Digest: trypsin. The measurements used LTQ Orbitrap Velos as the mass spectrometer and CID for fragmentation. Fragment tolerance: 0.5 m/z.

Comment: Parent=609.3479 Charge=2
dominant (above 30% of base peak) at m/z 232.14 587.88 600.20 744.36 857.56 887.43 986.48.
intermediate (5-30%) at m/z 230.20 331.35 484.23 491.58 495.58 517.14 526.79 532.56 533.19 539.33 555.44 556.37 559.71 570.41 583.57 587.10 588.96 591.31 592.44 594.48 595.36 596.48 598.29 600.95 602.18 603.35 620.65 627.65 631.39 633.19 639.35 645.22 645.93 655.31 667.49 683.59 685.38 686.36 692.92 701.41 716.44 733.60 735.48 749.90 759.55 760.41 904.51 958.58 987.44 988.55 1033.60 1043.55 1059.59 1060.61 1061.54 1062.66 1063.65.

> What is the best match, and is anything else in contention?
(tmt)-TWNLIEGR (prob. 99%)

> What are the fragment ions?
m/z 986.48: b6
m/z 857.56: b5
m/z 744.36: b4
m/z 600.20: parent-H2O^2
m/z 232.14: y2
m/z 887.43: y7
m/z 631.39: b3
m/z 1043.55: b7
m/z 517.14: b2
m/z 958.58: a6
m/z 716.44: a4
m/z 701.41: y6
m/z 987.44: b6 13C

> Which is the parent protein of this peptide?
p21-activated protein kinase-interacting protein 1 (Pak1ip1, Q9DCE5), residues 149 to 156.

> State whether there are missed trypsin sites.
Count: 0.

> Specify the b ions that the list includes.
b2, b3, b4, b5, b6 and b7.

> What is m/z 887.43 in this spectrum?
At m/z 887.43: y7, corresponding to the last 7 residues (WNLIEGR), charge 1+.